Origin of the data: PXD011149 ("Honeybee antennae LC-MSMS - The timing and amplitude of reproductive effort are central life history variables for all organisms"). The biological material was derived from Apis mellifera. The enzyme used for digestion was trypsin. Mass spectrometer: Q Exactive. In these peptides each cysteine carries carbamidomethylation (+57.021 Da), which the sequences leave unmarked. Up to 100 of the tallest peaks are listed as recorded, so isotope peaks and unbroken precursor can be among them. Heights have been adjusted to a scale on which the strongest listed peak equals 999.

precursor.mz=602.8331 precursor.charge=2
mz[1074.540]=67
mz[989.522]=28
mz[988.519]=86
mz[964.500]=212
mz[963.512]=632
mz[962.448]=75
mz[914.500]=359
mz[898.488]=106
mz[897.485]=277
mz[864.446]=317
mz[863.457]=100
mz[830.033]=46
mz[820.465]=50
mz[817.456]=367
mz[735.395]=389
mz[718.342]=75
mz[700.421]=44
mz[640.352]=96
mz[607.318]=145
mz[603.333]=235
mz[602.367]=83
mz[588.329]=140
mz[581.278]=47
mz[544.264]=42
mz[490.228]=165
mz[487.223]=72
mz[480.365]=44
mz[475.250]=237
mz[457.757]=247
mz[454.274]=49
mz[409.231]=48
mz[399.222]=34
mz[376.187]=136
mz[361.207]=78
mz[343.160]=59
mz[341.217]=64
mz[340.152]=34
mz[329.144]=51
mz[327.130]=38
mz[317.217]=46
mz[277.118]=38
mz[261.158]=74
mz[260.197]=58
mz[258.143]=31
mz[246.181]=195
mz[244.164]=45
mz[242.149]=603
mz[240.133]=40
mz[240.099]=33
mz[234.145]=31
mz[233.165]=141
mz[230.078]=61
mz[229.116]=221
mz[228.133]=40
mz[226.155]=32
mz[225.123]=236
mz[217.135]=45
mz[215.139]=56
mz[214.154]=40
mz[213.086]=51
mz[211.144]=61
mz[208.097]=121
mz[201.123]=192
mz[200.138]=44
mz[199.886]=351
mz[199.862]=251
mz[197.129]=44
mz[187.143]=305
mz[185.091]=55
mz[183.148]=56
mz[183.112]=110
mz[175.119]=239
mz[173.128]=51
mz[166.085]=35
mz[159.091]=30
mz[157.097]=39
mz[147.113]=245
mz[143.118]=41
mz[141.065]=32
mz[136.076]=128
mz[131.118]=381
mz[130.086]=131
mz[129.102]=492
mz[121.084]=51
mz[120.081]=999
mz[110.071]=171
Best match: IQVEFLNDVK [0.99]
Modifications: none; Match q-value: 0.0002; Source protein: Uncharacterized protein LOC408695 (LOC408695, A0A7M7R306); Protein positions: 142-151; Neutral mass: 1203.652 Da
Peak identities: 120.081 imm(F), 121.084 imm(F) 13C, 129.102 y1-H2O, 130.086 y1-NH3, 147.113 y1, 214.154 a2, 225.123 b2-NH3, 242.149 b2, 246.181 y2, 329.144 internal-NDV, 341.217 b3, 343.160 internal-LND, 361.207 y3, 376.187 internal-VEF, 475.250 y4, 490.228 internal-FLND, 588.329 y5, 735.395 y6, 864.446 y7, 963.512 y8, 1074.540 y9-NH3